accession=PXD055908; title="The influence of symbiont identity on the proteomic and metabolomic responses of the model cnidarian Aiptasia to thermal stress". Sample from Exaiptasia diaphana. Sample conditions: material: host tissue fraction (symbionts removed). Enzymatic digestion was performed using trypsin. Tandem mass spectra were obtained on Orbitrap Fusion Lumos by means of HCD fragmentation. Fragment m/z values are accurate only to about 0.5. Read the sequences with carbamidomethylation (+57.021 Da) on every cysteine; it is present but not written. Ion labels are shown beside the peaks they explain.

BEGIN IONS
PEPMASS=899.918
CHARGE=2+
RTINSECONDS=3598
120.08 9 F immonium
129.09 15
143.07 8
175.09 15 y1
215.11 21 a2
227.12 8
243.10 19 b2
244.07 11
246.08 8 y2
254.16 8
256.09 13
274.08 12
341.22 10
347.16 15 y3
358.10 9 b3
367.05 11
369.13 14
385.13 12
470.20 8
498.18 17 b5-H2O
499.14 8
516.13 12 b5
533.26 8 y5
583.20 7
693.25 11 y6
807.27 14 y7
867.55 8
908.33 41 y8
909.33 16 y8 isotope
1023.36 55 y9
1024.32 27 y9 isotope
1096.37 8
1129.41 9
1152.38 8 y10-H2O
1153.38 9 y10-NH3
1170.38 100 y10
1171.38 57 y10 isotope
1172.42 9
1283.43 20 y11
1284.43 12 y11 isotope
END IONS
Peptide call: LEDGTIFDTNCSVTAR (0.99)
Formula: C74H119N21O29S; Monoisotopic mass: 1797.8203 Da; Matched intensity: 74%; Precursor neutral mass: 1797.821 Da; Order not fixed by the main ion series: L1-E2, G4-T5, S12-V13